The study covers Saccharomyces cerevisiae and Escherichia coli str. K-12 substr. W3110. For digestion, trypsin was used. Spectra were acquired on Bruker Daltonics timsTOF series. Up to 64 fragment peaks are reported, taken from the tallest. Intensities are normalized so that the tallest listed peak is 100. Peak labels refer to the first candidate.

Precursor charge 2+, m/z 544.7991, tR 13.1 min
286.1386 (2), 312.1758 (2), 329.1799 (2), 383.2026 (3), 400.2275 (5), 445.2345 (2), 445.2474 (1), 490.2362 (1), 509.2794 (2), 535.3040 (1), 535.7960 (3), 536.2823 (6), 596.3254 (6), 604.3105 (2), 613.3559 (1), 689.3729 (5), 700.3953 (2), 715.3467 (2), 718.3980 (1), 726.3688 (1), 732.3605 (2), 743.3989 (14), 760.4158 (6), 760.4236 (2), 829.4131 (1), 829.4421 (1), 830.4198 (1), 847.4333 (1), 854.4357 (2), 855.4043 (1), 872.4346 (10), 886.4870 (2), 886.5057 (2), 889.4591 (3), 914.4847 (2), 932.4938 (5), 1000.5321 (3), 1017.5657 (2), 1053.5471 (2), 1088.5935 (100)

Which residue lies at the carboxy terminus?
Arginine (R)

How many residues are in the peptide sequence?
9 residues in total.

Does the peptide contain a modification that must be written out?
Negative.

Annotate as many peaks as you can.
329.1799 [b3] | 383.2026 [y3-17] | 400.2275 [y3] | 445.2345 [y7^2] | 509.2794 [y8^2] | 535.7960 [prec-18^2] | 536.2823 [prec-17^2] | 596.3254 [y5-17] | 613.3559 [y5] | 689.3729 [b6] | 743.3989 [y6-17] | 760.4236 [y6] | 872.4346 [y7-17] | 886.4870 [a8] | 889.4591 [y7] | 914.4847 [b8] | 1000.5321 [y8-17] | 1017.5657 [y8] | 1088.5935 [prec]

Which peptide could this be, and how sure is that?
* AKEFGRPQR	99%

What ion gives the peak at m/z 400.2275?
m/z 400.2275 is y3: the last 3 residues (PQR), charge 1+.